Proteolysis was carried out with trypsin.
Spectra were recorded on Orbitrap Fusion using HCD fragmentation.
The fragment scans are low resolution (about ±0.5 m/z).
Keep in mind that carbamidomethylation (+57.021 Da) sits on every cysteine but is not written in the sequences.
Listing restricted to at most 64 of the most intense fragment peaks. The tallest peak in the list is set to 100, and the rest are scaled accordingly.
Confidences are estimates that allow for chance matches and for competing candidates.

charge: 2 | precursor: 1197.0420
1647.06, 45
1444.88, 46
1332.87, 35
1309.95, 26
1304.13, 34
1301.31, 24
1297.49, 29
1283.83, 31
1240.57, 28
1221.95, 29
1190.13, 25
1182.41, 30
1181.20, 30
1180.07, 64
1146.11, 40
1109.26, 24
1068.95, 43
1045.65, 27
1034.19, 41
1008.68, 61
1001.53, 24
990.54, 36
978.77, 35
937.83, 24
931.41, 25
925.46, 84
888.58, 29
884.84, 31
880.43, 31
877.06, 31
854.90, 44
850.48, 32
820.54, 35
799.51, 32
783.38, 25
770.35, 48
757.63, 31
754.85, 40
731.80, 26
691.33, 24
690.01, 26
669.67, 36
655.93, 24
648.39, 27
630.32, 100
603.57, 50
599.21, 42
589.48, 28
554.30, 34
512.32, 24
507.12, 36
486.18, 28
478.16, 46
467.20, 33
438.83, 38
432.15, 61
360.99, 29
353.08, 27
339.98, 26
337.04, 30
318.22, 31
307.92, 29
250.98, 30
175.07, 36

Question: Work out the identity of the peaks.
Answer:
* 175.07 = y1 +R
* 467.20 = y3 +YE
* 554.30 = y4 +S
* 669.67 = y5 +D
* 925.46 = y8 +GQA
* 1182.41 = y10 +EQ
* 1297.49 = y11 +D
* 1444.88 = y12 +F
* 1647.06 = y14 +MA
* 250.98 = b2 +SY
* 648.39 = b7

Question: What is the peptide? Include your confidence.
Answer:
- SYGAAVVVMAFDEQGQADSYER, very high

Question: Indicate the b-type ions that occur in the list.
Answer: b2 and b7.